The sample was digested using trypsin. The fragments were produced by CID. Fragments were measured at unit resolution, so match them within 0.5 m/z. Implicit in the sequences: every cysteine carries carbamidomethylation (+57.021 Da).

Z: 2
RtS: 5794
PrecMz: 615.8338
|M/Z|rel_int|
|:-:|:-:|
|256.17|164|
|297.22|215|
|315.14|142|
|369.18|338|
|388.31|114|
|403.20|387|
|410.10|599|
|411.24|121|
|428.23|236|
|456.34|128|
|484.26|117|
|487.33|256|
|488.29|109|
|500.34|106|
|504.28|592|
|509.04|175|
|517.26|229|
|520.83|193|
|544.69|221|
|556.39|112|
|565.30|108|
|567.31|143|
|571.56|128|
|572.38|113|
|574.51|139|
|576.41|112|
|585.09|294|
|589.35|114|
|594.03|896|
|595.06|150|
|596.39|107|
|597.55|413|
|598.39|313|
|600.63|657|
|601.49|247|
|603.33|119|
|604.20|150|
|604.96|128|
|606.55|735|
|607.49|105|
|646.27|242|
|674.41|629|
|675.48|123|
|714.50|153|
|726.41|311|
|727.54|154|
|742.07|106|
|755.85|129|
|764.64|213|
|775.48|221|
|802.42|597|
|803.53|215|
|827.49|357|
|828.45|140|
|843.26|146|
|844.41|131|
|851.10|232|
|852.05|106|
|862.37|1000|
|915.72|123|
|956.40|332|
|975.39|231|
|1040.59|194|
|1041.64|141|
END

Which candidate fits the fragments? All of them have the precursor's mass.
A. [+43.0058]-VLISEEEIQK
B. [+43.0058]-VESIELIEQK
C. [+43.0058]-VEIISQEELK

Answer: A
Matched b and y ions by option: 15 for A, 6 for B and 3 for C.

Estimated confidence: highly likely, 85%
Peak assignments:
y(4): 517.26
y(5): 646.27
y(7): 862.37
y(8): 975.39
y(9)^2: 544.69
b(2): 256.17
b(3): 369.18
b(4): 456.34
b(7): 843.26
b(8): 956.40
b(5)-H2O: 567.31
a(4): 428.23
y(3) or y(6)^2: 388.31
p-H2O^2: 606.55